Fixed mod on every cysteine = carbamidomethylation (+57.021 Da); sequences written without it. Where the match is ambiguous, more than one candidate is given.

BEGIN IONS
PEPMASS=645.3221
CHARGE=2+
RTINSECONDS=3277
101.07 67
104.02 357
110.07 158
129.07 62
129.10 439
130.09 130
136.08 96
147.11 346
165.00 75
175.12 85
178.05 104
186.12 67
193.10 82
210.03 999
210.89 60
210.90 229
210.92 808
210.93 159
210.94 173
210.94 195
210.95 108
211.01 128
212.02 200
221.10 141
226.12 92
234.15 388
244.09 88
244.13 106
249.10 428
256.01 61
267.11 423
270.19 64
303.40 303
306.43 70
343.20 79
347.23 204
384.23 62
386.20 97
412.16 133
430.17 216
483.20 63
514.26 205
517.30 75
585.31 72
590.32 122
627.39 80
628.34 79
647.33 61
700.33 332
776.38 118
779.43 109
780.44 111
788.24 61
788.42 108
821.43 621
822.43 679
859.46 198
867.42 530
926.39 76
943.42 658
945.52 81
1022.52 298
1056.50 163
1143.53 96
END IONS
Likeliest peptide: RLEDADQDLSK, near certain, 99%
Modified residues: none
Molecular formula: C52H88N16O22
Theoretical neutral mass: 1288.6259 Da
Error: +2.9 ppm
Matched intensity: 27%
Order not shown by the fragments: R1-L2, E3-D4, Q7-D8
Peak labels: 943.42 [b8]; 129.10 [y1-H2O]; 234.15 [y2]; 147.11 [y1]; 700.33 [b6]; 514.26 [b4]; 347.23 [y3]; 1056.50 [b9]; 130.09 [y1-NH3]; 590.32 [y5]; 776.38 [y7]; 1143.53 [b10]; 926.39 [b8-NH3]; 585.31 [b5]; 101.07 [imm(Q)]; 270.19 [b2]

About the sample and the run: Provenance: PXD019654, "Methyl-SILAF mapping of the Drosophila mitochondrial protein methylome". The specimen is from Drosophila melanogaster. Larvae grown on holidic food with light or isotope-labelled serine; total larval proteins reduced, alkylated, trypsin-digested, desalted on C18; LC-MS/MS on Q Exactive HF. Digestion of the proteins employed trypsin. Fragmentation: HCD.